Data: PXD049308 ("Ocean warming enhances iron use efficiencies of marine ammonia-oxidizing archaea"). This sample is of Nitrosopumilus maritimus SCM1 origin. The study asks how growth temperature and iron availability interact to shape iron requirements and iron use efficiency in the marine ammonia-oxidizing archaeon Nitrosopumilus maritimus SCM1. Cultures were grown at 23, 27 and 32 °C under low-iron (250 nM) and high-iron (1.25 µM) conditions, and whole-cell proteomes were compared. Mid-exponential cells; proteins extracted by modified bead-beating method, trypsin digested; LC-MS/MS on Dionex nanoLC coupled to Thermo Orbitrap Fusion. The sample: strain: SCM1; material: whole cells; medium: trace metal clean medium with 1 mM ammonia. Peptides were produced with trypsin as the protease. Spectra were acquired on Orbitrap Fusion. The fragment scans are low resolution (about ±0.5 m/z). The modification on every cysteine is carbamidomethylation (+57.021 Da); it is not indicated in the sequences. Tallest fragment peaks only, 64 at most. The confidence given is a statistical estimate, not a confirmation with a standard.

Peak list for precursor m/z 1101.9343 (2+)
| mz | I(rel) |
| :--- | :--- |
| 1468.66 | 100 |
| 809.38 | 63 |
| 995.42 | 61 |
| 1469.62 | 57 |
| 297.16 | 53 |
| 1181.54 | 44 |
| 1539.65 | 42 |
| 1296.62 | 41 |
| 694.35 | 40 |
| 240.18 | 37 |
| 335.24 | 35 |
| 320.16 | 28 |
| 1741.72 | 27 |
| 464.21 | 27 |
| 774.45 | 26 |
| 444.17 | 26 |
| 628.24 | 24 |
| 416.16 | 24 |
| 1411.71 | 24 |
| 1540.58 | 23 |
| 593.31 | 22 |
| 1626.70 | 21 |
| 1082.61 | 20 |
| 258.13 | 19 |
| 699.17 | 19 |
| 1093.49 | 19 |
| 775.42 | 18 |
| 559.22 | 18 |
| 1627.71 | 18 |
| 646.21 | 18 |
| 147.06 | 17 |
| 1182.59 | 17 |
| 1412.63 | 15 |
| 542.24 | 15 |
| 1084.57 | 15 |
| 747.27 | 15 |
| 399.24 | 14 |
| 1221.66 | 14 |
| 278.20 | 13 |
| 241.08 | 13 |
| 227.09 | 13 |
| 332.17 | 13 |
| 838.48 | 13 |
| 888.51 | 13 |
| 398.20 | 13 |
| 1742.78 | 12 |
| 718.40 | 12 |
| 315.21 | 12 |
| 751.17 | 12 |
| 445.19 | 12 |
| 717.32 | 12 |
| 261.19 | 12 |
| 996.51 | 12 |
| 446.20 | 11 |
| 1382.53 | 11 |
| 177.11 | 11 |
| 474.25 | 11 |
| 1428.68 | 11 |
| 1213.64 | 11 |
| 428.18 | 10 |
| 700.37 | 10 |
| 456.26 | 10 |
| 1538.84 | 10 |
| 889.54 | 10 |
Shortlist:
* EQGFDSAGDDWWDTEEGMK [99%]
Modified residues: none | Formula: C94H127N23O37S | Theoretical neutral mass: 2201.8484 Da | Mass error: +2.6 ppm | Share of listed intensity explained: 69% | Bonds covered: 17 of 18 | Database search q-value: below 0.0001 | Species: Nitrosopumilus maritimus | Residues whose order the peaks leave open: E1-Q2
Fragment matches: 147.06 y1, 240.18 b2-H2O, 258.13 b2, 261.19 y2-NH3, 278.20 y2, 297.16 b3-H2O, 315.21 b3, 335.24 y3, 444.17 b4-H2O, 464.21 y4, 559.22 b5-H2O, 593.31 y5, 646.21 b6-H2O, 694.35 y6, 717.32 b7-H2O, 718.40 b7-NH3, 774.45 b8-H2O, 809.38 y7, 995.42 y8, 996.51 y8 M+1, 1181.54 y9, 1182.59 y9 M+1, 1296.62 y10, 1411.71 y11, 1412.63 y11 M+1, 1468.66 y12, 1469.62 y12 M+1, 1539.65 y13, 1540.58 y13 M+1, 1626.70 y14, 1627.71 y14 M+1, 1741.72 y15, 1742.78 y15 M+1